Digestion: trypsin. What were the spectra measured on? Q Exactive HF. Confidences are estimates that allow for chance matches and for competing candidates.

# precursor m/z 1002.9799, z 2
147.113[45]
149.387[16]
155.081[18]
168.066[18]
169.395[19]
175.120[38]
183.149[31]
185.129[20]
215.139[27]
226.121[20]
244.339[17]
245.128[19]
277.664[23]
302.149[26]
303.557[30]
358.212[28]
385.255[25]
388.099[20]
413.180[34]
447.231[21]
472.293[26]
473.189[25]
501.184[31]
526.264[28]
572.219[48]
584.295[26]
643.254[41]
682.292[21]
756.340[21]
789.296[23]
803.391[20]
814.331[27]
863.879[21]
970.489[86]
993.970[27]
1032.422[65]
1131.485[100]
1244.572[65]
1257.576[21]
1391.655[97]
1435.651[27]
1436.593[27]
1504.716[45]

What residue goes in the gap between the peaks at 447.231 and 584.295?
Delta = 137.064; match: histidine (H) (residue mass 137.059).

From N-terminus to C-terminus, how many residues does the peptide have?
Its length is 17 residues.

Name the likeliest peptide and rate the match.
AQGPFLFIVSMDDHNWK
Reliability: 90%

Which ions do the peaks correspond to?
y_1 at 147.113, y_3 at 447.231, y_4 at 584.295, y_8 at 1032.422, y_9 at 1131.485, y_10 at 1244.572, y_11 at 1391.655, y_12 at 1504.716, y_5-NH3 at 682.292, prec-H2O++ at 993.970, int. GPF at 302.149, int. PFL at 358.212